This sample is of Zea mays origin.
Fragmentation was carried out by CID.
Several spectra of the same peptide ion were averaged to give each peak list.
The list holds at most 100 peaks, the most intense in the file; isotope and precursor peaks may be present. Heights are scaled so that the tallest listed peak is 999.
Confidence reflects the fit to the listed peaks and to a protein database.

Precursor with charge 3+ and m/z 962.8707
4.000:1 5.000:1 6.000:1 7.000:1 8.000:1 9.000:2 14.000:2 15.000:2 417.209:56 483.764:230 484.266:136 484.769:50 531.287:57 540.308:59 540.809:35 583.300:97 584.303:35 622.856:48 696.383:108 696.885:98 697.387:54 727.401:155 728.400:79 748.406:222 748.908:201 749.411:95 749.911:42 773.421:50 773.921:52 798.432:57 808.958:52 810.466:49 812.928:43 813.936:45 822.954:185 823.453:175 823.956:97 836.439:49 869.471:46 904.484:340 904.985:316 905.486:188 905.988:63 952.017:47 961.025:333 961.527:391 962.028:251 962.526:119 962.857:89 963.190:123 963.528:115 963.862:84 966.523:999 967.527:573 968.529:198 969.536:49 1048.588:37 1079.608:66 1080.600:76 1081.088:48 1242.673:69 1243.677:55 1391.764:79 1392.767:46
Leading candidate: DKPLEPGVVITIEPGVYIPAAPVLNER, probability 0.99
Theoretical neutral mass: 2885.5902 Da | Explained intensity: 97% | Cleavages seen: 13 of 26
Labelled peaks:
m/z 417.209: internal-PGVY
m/z 483.764: y9²⁺
m/z 484.266: y9²⁺ M+1
m/z 484.769: y9²⁺ M+2
m/z 531.287: y4
m/z 540.308: y10²⁺
m/z 540.809: y10²⁺ M+1
m/z 583.300: b5
m/z 584.303: b5 M+1
m/z 622.856: b12-H2O²⁺
m/z 696.383: b13²⁺
m/z 696.885: b13²⁺ M+1
m/z 697.387: b13²⁺ M+2
m/z 727.401: y6
m/z 728.400: y6 M+1
m/z 748.406: y14²⁺
m/z 748.908: y14²⁺ M+1
m/z 749.411: y14²⁺ M+2
m/z 749.911: y14²⁺ M+3
m/z 773.421: b15²⁺
m/z 773.921: b15²⁺ M+1
m/z 798.432: y7
m/z 812.928: y15²⁺
m/z 822.954: b16²⁺
m/z 823.453: b16²⁺ M+1
m/z 823.956: b16²⁺ M+2
m/z 836.439: b8
m/z 869.471: y8
m/z 904.484: b17²⁺
m/z 904.985: b17²⁺ M+1
m/z 905.486: b17²⁺ M+2
m/z 905.988: b17²⁺ M+3
m/z 952.017: b18-H2O²⁺
m/z 961.025: b18²⁺
m/z 961.527: b18²⁺ M+1
m/z 962.028: b18²⁺ M+2
m/z 962.526: b18²⁺ M+3
m/z 962.857: precursor³⁺
m/z 963.190: precursor³⁺ M+1
m/z 963.528: precursor³⁺ M+2
m/z 963.862: precursor³⁺ M+3
m/z 966.523: y9
m/z 967.527: y9 M+1
m/z 968.529: y9 M+2
m/z 969.536: y9 M+3
m/z 1048.588: b10
m/z 1079.608: y10
m/z 1080.600: y10 M+1
m/z 1242.673: y11
m/z 1243.677: y11 M+1
m/z 1391.764: b13
m/z 1392.767: b13 M+1